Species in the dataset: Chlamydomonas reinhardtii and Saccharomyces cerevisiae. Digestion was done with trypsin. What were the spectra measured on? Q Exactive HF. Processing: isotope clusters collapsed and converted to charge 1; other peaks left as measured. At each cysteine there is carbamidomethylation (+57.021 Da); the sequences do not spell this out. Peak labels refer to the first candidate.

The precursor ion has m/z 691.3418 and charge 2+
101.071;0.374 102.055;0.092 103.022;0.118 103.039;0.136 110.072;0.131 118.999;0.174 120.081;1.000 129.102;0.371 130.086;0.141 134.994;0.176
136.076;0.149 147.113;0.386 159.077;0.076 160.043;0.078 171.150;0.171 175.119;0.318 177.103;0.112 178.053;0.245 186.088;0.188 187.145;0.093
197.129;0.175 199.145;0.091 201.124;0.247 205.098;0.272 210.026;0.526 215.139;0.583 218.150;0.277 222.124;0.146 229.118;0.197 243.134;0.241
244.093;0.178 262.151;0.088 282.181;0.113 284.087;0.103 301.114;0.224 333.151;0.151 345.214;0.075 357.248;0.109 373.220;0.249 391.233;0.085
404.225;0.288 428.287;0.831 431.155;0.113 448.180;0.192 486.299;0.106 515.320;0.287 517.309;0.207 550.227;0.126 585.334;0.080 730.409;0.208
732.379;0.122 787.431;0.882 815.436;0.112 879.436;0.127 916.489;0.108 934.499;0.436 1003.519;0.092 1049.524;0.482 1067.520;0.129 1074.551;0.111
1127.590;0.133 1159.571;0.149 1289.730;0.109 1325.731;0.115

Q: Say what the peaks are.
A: y1 (147.113), y2 (218.150), y4 (428.287), y5 (515.320), y7 (730.409), y8 (787.431), y9 (934.499), y10 (1049.524), b2 (205.098), b4 (448.180), y1-H2O (129.102), y1-NH3 (130.086), y2-NH3 (201.124), y9-H2O (916.489), y11-H2O (1159.571), b4-NH3 (431.155), a2 (177.103), internal GQ (186.088), internal QD (244.093), internal PLA (282.181), internal GQD (301.114), imm(Q) (101.071), imm(F) (120.081)

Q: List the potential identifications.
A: FGQDFGSQSPLAK
Match confidence: very strong

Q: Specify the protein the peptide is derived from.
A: SIT4-associating protein SAP185 (SAP185, P40856, Saccharomyces cerevisiae), residues 8 to 20.